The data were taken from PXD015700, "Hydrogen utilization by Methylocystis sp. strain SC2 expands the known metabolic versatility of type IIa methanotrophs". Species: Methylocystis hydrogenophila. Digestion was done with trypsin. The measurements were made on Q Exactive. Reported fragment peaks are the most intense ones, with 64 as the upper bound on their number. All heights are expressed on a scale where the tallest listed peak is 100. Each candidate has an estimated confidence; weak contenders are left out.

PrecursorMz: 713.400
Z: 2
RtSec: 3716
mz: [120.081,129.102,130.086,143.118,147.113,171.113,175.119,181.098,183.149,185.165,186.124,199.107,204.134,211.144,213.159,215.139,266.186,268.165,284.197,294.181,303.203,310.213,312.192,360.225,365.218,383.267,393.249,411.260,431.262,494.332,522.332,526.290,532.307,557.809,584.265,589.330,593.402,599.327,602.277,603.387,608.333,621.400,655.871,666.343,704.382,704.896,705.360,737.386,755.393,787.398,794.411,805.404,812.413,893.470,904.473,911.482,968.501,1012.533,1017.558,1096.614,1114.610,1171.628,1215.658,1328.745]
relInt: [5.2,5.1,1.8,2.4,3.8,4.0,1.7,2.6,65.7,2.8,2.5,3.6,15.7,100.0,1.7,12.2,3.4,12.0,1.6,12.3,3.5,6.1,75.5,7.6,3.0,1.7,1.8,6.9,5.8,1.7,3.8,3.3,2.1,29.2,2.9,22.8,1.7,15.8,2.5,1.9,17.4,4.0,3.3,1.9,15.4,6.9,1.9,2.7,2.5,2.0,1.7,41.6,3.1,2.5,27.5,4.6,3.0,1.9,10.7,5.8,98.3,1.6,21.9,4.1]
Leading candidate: PLTPLVTDGTAGVGK
Conf.: 99%
Elemental formula: C63H108N16O21
Bond coverage: 13 of 14
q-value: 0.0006
Order not fixed by the main ion series: T7-D8
Marked peaks: y1+ (147.113), y2+ (204.134), y3+ (303.203), y4+ (360.225), y5+ (431.262), y6+ (532.307), y7+ (589.330), y9+ (805.404), y10+ (904.473), y11+ (1017.558), y12+ (1114.610), y12++ (557.809), y13+ (1215.658), y13++ (608.333), y14+ (1328.745), b2+ (211.144), b3+ (312.192), b5+ (522.332), b6+ (621.400), y1-H2O+ (129.102), y1-NH3+ (130.086), y2-H2O+ (186.124), y9-H2O+ (787.398), y13-H2O++ (599.327), y14-H2O++ (655.871), b3-H2O+ (294.181), b6-H2O+ (603.387), a2+ (183.149), a3+ (284.197), a5+ (494.332), a6+ (593.402), internal-TP-CO (171.113), internal-TP-H2O (181.098), internal-LV-CO (185.165), internal-TP (199.107), internal-LV (213.159), internal-LT (215.139), internal-PLV (310.213), internal-TPLV (411.260), internal-PLVTD (526.290)